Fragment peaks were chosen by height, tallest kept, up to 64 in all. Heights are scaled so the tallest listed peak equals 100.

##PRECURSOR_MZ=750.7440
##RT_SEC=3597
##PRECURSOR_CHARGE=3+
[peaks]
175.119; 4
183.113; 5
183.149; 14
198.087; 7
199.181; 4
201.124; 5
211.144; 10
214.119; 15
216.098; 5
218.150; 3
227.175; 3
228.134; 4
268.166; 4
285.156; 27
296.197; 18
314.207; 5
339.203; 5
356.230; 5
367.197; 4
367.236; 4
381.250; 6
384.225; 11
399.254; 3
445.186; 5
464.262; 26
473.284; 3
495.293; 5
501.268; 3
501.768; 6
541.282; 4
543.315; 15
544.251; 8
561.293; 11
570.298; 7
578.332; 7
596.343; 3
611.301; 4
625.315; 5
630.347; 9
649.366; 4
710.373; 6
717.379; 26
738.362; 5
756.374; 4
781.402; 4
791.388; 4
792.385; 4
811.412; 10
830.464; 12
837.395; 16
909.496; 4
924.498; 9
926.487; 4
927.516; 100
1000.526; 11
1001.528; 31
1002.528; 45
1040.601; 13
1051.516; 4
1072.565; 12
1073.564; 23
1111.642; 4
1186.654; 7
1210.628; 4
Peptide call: VNAVC(cam)PGLINTALPLSSPEVAK [99%]
Chemical formula: C99H168N26O31S; Theoretical neutral mass: 2249.2090 Da; Precursor mass error: +0.5 ppm; Intensity explained: 58%; Cleavages seen: 14 of 21; Organism: Photorhabdus laumondii; Measured neutral mass: 2249.210 Da
Peaks accounted for:
218.150,y2
543.315,y5
630.347,y6
717.379,y7
830.464,y8
927.516,y9
464.262,y9^2+
1040.601,y10
1111.642,y11
214.119,b2
285.156,b3
384.225,b4
544.251,b5
811.412,b8
924.498,b9
1210.628,b12
201.124,y2-NH3
367.197,b4-NH3
356.230,a4
183.149,internal LP-CO
198.087,internal NT-H2O
199.181,internal LI-CO
211.144,internal LP
216.098,internal NT
227.175,internal LI
228.134,internal IN
268.166,internal PGL
381.250,internal PGLI
445.186,internal NAVC(cam)
495.293,internal PGLIN
596.343,internal PGLINT
611.301,internal PLSSPE

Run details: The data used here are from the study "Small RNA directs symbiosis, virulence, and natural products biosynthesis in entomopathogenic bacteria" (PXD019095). Sample: Photorhabdus laumondii. Protease: trypsin. Measured on Q Exactive.